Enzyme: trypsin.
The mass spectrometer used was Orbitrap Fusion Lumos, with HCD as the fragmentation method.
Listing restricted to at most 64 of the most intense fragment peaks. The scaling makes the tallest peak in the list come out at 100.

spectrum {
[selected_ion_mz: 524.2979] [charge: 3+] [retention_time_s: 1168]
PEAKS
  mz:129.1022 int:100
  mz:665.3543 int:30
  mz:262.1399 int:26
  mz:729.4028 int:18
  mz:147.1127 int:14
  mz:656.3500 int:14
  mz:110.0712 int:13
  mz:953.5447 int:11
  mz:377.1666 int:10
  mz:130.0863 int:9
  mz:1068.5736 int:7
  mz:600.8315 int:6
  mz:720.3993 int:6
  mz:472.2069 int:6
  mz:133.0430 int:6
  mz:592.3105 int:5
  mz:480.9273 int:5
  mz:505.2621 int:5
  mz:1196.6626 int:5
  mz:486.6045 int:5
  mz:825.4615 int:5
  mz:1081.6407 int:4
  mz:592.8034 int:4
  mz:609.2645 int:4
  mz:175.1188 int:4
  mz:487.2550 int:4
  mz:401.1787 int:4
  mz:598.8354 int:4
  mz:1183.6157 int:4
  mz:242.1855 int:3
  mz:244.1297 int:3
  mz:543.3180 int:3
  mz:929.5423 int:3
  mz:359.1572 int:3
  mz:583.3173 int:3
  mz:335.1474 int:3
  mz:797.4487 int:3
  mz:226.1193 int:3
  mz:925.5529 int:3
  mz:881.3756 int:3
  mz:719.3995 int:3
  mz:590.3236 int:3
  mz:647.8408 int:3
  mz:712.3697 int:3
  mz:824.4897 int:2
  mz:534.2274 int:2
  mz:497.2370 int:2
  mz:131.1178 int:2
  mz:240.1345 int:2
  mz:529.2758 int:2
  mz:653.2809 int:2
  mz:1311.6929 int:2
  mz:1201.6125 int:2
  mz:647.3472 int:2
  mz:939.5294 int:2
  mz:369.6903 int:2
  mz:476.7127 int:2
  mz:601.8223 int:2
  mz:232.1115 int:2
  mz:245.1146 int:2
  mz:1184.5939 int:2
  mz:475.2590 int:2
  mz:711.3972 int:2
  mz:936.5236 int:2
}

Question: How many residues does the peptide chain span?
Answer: The peptide has 13 residues.

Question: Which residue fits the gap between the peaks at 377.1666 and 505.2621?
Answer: The interval measures 128.0955 and matches lysine (K), residue mass 128.0950.

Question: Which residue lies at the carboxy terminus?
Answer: Lysine, symbol K.

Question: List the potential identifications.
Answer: IKEDRPITIKDDK
Match confidence: 0.99

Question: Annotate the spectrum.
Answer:
y1-H2O: 129.10
y1-NH3: 130.09
y1: 147.11
b2: 242.19
y2-H2O: 244.13
y2-NH3: 245.11
y2: 262.14
y3-H2O: 359.16
y3: 377.17
int. EDR: 401.18
y12^3: 486.60
y4-H2O: 487.26
y4: 505.26
int. KEDR: 529.28
y9^2: 543.32
y10^2: 600.83
y11-H2O^2: 656.35
y11^2: 665.35
y6: 719.40
y12-H2O^2: 720.40
y12^2: 729.40
a8: 925.55
y8: 929.54
b8-NH3: 936.52
b8: 953.54
y11-H2O: 1311.69
Probably mixed in: LC[Carbamidomethyl]QHGGLC[Carbamidomethyl]VDAGNTHHC[Carbamidomethyl]R, charge 4, m/z 523.73; its peaks: y1 175.12, y2 335.15, y3 472.21, y4 609.26, b6 653.28, y7 881.38